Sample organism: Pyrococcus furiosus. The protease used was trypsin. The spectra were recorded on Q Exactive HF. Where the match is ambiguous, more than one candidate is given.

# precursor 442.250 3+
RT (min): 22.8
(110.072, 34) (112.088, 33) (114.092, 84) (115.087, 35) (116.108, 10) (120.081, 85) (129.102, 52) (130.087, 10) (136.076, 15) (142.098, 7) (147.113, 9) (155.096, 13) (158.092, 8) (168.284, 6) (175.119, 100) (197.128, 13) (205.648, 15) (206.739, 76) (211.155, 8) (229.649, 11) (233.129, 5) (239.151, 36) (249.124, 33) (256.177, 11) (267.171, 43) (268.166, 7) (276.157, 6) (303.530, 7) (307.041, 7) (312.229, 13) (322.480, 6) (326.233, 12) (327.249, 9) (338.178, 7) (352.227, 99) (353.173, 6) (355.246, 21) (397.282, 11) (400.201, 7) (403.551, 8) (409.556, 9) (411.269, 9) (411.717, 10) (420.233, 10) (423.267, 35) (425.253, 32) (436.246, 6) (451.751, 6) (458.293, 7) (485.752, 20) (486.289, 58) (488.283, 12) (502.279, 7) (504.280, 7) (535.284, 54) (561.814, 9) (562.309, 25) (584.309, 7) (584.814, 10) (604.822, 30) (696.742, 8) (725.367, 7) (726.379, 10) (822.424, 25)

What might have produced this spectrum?
VRVMPYRTFR 0.99

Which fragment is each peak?
175.119 = y1, 120.081 = imm. F, 486.289 = b4, 535.284 = y8++, 239.151 = b2-NH3, 112.088 = imm. R-NH3, 604.822 = y9-NH3++, 822.424 = y6-NH3, 562.309 = y4-NH3, 355.246 = b3, 485.752 = y7++, 136.076 = imm. Y, 256.177 = b2, 411.717 = y6-NH3++, 420.233 = y6++, 327.249 = a3, 158.092 = y1-NH3, 725.367 = y5-NH3, 458.293 = a4, 502.279 = b8++, 451.751 = b7++, 436.246 = prec-H2O+++

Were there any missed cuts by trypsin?
Yes: after R2 and R7 (2 in all).

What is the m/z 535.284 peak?
The signal at m/z 535.284 is annotated y8++: the last 8 residues (VMPYRTFR), charge 2+.

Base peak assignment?
At m/z 175.119 the ion is y1, which denotes the last residue (R), charge 1+.